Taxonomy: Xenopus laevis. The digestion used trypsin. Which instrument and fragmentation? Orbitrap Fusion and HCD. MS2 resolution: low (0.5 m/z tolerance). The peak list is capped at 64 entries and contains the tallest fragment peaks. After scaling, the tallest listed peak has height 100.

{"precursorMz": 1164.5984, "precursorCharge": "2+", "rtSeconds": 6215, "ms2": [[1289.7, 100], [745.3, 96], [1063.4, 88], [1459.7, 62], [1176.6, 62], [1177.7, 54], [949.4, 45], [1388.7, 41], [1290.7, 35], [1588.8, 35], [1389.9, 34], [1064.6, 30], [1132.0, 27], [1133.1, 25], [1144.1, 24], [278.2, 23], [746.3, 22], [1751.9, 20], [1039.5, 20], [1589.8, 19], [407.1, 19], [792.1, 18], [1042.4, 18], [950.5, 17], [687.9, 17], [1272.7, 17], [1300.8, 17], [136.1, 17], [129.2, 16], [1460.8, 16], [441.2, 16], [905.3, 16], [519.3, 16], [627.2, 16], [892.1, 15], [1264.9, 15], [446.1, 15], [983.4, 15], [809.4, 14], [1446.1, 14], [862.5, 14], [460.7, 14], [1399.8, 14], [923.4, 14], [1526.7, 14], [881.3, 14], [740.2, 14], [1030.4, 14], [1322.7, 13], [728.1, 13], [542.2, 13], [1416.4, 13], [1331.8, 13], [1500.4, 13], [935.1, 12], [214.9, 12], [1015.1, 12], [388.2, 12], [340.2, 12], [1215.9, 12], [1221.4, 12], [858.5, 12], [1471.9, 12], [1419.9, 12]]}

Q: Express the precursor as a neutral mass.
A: 2327.182 Da, from (m/z − 1.00728) × 2.

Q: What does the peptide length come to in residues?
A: Length: 21 residues.

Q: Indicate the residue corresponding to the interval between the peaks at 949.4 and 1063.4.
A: A residue mass of 114.0, that of asparagine (N), matches the observed gap of 114.0.

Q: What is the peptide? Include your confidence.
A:
- ISVYNYEAVILNGFPESGLSR [99%]

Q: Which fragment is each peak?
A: immonium Y = 136.1, y5 = 519.3, b6 = 740.2, y7 = 745.3, y7 13C = 746.3, b8-NH3 = 923.4, y9 = 949.4, y9 13C = 950.5, y18²⁺ = 1015.1, b9 = 1039.5, y10 = 1063.4, y11 = 1176.6, y11 13C = 1177.7, y12-NH3 = 1272.7, y12 = 1289.7, y12 13C = 1290.7, y13 = 1388.7, y14 = 1459.7, y14 13C = 1460.8, y15 = 1588.8, y15 13C = 1589.8, y16 = 1751.9